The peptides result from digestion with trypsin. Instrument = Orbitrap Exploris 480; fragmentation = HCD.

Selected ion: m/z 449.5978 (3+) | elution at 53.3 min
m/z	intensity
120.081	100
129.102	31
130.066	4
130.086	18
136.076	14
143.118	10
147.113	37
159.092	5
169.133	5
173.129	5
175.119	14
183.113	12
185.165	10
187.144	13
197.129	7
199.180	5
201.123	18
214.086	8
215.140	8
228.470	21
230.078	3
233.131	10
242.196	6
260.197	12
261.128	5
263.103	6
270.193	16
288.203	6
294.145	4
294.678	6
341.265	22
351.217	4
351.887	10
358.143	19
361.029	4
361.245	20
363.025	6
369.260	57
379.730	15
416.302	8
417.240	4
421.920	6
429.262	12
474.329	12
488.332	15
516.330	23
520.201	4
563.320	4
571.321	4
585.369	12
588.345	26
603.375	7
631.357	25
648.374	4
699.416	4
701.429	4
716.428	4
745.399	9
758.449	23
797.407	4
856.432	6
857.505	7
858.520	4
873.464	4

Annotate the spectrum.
[(147.113, "y1 +K"), (260.197, "y2 +I"), (361.245, "y3 +T"), (474.329, "y4 +L"), (716.428, "y6 +NQ"), (270.193, "b2 +RL"), (369.260, "b3 +V"), (516.330, "b4 +F"), (631.357, "b5 +D"), (745.399, "b6 +N"), (873.464, "b7 +Q"), (129.102, "y1-H2O"), (130.086, "y1-NH3"), (856.432, "b7-NH3"), (242.196, "a2"), (341.265, "a3"), (488.332, "a4"), (187.144, "int(LT-CO)"), (197.129, "int(LT-H2O)"), (215.140, "int(LT)"), (230.078, "int(DN)"), (263.103, "int(FD)"), (120.081, "F immonium")]

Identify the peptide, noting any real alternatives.
RLVFDNQLTIK, probability 0.99

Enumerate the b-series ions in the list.
b2, b3, b4, b5, b6 and b7.